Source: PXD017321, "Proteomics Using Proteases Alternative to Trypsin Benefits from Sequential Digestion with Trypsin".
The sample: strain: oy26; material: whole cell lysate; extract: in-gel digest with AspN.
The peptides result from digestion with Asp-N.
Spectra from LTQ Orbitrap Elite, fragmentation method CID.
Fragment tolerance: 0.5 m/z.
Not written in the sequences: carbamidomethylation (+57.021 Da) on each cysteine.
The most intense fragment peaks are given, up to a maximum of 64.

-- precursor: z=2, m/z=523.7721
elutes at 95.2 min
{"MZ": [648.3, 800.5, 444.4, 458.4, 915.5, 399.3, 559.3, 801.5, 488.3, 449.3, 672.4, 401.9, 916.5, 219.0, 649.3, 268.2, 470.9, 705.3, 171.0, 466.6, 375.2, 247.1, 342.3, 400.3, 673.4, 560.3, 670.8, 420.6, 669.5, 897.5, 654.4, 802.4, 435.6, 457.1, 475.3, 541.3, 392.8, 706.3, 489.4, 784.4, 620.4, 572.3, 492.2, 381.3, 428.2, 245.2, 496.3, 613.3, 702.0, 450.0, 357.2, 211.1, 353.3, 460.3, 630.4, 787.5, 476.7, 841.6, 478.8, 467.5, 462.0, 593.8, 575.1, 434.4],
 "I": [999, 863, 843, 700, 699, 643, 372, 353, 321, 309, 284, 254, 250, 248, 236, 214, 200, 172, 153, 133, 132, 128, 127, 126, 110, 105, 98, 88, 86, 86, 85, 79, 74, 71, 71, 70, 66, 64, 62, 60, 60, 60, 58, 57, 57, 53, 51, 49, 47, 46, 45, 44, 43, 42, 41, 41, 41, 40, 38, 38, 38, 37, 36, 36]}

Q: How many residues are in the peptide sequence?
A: Number of residues: 9.

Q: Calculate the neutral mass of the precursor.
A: The neutral mass is 1045.530 Da, from (m/z − 1.00728) × 2.

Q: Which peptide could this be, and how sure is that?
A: DMKLCGPLI - near certain, 99%

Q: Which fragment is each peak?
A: 245.2 (y2) | 342.3 (y3) | 399.3 (y4) | 559.3 (y5) | 672.4 (y6) | 800.5 (y7) | 466.6 (y8++) | 247.1 (b2) | 375.2 (b3) | 488.3 (b4) | 648.3 (b5) | 705.3 (b6) | 802.4 (b7) | 401.9 (b7++) | 915.5 (b8) | 458.4 (b8++) | 541.3 (y5-H2O) | 357.2 (b3-H2O) | 630.4 (b5-H2O) | 784.4 (b7-H2O) | 897.5 (b8-H2O) | 219.0 (a2) | 460.3 (a4) | 400.3 (y4 M+1) | 489.4 (b4 M+1) | 560.3 (y5 M+1) | 649.3 (b5 M+1) | 673.4 (y6 M+1) | 706.3 (b6 M+1) | 801.5 (y7 M+1) | 916.5 (b8 M+1)